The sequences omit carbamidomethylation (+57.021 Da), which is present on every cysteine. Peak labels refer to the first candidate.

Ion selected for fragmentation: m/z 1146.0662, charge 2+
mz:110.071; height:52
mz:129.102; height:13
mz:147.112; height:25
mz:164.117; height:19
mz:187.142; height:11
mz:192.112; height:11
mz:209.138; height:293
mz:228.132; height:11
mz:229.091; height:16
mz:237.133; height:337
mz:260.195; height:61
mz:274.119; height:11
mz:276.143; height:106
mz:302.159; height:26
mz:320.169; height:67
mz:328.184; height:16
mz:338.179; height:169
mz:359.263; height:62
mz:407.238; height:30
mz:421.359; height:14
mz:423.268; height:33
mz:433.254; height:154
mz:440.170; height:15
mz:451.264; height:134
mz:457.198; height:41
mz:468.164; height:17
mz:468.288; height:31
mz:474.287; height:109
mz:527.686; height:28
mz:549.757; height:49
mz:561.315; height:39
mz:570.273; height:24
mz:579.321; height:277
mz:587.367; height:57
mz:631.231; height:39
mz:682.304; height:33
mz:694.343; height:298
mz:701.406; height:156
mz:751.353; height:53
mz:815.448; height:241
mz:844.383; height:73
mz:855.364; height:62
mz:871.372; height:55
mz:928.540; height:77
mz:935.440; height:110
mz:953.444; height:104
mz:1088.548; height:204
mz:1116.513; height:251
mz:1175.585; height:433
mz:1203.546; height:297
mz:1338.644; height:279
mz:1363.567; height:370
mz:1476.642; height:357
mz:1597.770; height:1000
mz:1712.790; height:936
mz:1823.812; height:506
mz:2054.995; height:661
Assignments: 147.112: y1; 260.195: y2; 359.263: y3; 474.287: y4; 587.367: y5; 701.406: y6; 815.448: y7; 928.540: y8; 1088.548: y9; 1175.585: y10; 1338.644: y11; 1597.770: y14; 1712.790: y15; 2054.995: y18; 237.133: b2; 338.179: b3; 451.264: b4; 579.321: b5; 694.343: b6; 751.353: b7; 953.444: b9; 1116.513: b10; 1203.546: b11; 1363.567: b12; 682.304: b12++; 1476.642: b13; 129.102: y1-H2O; 1823.812: y16-NH3; 320.169: b3-H2O; 433.254: b4-H2O; 561.315: b5-H2O; 935.440: b9-H2O; 549.757: b10-H2O++; 844.383: b15-NH3++; 209.138: a2; 423.268: a4; 228.132: IN internal; 229.091: NN internal; 274.119: CI internal; 328.184: IDV internal; 457.198: NNID internal; 110.071: imm H
Likeliest peptide: HVTIQN[Deamidated]GTTYSCINNIDVLK [confident, 99%]
Modified residues: deamidation on N6
Chemical formula: C98H159N27O34S
Monoisotopic mass: 2290.1263 Da
Share of listed intensity explained: 95%
Cleavages seen: 17 of 19
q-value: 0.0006
Protein: pyruvate decarboxylase (PPAR00522_LOCUS19080, A0A7S0VED7)
Neutral mass: 2290.118 Da

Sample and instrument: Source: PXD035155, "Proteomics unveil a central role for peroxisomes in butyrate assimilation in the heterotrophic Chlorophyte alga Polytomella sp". Sample source (organism): Polytomella sp. SAG 198.80. Sample details: strain: SAG 198.80; material: cells; medium: HAP medium with acetate (1 gC/L); time: exponential growth phase. Protease used: trypsin. Instrument | Q Exactive HF.